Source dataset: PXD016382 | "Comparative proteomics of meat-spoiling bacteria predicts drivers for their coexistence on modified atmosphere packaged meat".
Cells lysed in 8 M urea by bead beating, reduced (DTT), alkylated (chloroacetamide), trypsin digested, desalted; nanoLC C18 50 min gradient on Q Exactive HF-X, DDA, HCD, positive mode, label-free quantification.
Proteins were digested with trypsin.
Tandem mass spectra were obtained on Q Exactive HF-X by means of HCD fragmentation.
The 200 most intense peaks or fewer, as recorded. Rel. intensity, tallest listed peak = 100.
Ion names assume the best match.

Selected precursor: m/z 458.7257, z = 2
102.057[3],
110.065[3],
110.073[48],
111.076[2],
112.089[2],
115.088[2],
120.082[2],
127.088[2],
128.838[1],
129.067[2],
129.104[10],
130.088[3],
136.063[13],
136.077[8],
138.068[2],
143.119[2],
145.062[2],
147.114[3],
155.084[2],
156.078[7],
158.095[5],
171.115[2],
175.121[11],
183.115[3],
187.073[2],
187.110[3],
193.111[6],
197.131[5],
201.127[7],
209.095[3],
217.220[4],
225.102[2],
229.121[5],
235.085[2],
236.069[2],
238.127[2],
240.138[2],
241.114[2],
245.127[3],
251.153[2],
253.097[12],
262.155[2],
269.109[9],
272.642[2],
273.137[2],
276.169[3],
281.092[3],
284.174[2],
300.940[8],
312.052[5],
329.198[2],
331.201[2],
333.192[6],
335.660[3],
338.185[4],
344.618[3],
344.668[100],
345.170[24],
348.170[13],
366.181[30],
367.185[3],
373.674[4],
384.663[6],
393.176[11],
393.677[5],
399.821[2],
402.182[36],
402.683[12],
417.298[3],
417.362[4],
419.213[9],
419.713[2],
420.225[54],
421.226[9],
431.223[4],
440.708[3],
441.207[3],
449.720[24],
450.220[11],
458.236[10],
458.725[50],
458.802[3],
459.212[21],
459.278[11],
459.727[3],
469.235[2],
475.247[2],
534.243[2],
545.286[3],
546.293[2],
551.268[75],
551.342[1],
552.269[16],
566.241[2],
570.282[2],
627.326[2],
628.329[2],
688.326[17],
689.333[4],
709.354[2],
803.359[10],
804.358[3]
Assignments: y1 +R at 175.121, y2 +S at 262.155, y3 +A at 333.192, y4 +S at 420.225, y5 +M at 551.268, y6 +H at 688.326, y6++ at 344.668, y7 +D at 803.359, y7++ at 402.182, b2 +LD at 229.121, b3 +H at 366.181, y1-NH3 at 158.095, y2-NH3 at 245.127, y5-NH3 at 534.243, y6-H2O++ at 335.660, y7-H2O++ at 393.176, b3-H2O at 348.170, b5-H2O at 566.241, a2 at 201.127, a3 at 338.185, precursor-H2O++ at 449.720, precursor++ at 458.725, int(DH-CO) at 225.102, int(HM-CO) at 241.114, int(DH) at 253.097, int(HM) at 269.109, immonium H at 110.073, immonium R-NH3 at 112.089, immonium H iso1 at 111.076, y6++ iso1 at 345.170, b3 iso1 at 367.185, y7-H2O++ iso1 at 393.677, y7++ iso1 at 402.683, y4 iso1 at 421.226, precursor-H2O++ iso1 at 450.220, y5 iso1 at 552.269, y6 iso1 at 689.333, y7 iso1 at 804.358
Suggested sequence: LDHMSASR
Chance of being right: 0.99
Modified residues: none
Elemental formula: C36H61N13O13S
Precursor error: +14.8 ppm
Share of listed intensity explained: 72%
Cleavages seen: 7 of 7
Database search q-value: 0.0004
Observed mass: 915.437 Da
Peptide ends: one end was not made by the enzyme